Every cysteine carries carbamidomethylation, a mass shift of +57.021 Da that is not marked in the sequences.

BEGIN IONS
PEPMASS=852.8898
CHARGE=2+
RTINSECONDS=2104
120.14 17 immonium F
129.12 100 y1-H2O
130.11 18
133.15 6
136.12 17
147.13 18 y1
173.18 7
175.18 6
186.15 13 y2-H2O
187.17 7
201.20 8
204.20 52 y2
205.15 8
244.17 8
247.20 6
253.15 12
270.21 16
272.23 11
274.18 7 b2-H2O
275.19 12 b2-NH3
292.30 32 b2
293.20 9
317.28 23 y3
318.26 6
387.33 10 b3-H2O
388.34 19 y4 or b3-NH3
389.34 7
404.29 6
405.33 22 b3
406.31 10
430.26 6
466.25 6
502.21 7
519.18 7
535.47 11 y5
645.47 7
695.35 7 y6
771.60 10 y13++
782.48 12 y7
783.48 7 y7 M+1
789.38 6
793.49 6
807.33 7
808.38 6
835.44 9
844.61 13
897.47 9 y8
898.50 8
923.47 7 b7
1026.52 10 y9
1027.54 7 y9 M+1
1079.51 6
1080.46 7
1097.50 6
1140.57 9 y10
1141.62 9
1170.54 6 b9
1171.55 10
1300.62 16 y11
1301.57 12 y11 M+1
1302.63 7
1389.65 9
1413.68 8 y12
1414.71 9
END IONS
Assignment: YKICNEDSCFAIGK
Estimated probability: 0.99
Modified residues: only the fixed ones; Error: +0.2 ppm; Share of listed intensity explained: 59%; Residues the ladder does not order: F10-A11

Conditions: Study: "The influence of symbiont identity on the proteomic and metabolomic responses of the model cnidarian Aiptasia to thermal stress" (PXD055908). Source species: Exaiptasia diaphana. The sample: material: host tissue fraction (symbionts removed). Proteins were cut into peptides with trypsin. Instrument: Orbitrap Fusion Lumos, HCD. Fragment tolerance: 0.5 m/z.